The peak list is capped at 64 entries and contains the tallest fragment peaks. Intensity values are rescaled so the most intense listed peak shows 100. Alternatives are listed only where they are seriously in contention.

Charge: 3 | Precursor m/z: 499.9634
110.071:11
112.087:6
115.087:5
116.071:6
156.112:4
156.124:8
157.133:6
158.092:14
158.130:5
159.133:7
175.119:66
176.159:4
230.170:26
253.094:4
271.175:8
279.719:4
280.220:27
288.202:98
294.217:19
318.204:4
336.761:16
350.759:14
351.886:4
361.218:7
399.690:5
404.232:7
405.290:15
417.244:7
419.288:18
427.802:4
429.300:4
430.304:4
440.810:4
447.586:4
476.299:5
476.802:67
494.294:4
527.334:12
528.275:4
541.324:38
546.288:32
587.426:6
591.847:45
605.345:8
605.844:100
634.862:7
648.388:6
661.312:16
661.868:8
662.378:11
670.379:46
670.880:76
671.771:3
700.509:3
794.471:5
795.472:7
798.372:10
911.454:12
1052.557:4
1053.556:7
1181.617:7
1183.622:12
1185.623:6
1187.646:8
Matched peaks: 175.119 (y1 +R); 288.202 (y2 +I); 417.244 (y3 +E); 546.288 (y4 +E); 661.312 (y5 +D); 798.372 (y6 +H); 399.690 (y6²⁺); 911.454 (y7 +L); 587.426 (b1 +[TMT6plex]-K[TMT6plex]); 294.217 (b1²⁺); 700.509 (b2 +L); 350.759 (b2²⁺); 419.288 (b3²⁺ +H); 476.802 (b4²⁺ +D); 541.324 (b5²⁺ +E); 605.844 (b6²⁺ +E); 158.092 (y1-NH3); 271.175 (y2-NH3); 528.275 (y4-H2O); 253.094 (internal-HD); 110.071 (imm H); 112.087 (imm R-NH3); 230.170 (cleaved tag)
Best match: [TMT6plex]-K[TMT6plex]LHDEEIR
Chance of being right: 99%
PTMs: a TMT 6/10/11-plex tag on the N-terminus and a TMT 6/10/11-plex tag on K1
Molecular formula: C60[13C]8H114N16[15N]2O19
Monoisotopic mass: 1496.8717 Da
Precursor mass error: -2.2 ppm
Explained intensity: 57%
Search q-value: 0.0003
Observed mass: 1496.868 Da
Stretches of unproven order: none

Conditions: Origin (species): Gallus gallus. Enzymatic digestion was performed using trypsin. Run on Q Exactive Plus, fragmented with HCD.